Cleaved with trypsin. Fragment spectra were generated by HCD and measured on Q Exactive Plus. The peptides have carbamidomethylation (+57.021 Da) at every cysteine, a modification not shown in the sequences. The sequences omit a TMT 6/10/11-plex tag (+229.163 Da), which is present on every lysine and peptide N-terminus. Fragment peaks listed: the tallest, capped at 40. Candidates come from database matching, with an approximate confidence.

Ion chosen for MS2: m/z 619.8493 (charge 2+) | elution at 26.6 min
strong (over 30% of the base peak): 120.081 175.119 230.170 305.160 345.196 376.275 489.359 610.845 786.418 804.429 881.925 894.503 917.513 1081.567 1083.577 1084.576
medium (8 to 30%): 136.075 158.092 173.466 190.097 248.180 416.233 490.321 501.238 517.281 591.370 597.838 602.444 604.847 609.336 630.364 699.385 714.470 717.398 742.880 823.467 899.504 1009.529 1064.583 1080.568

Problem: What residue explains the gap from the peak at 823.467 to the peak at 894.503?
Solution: The observed gap, 71.036, agrees with the residue mass of alanine (A), 71.037.

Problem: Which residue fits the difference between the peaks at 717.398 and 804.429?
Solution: For a gap of 87.031, the match is serine (S), with residue mass 87.032.

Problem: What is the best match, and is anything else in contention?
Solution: DATLSSIFR (prob. 0.99)

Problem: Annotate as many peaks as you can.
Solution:
804.429  b6
894.503  y8
175.119  y1
230.170  whole tag
610.845  p-H2O++
786.418  b6-H2O
917.513  b7
345.196  b1
305.160  y2-NH3
120.081  imm. F
517.281  b3
899.504  b7-H2O
717.398  b5
630.364  b4
823.467  y7
1064.583  b8
158.092  y1-NH3
416.233  b2
609.336  y5
699.385  b5-H2O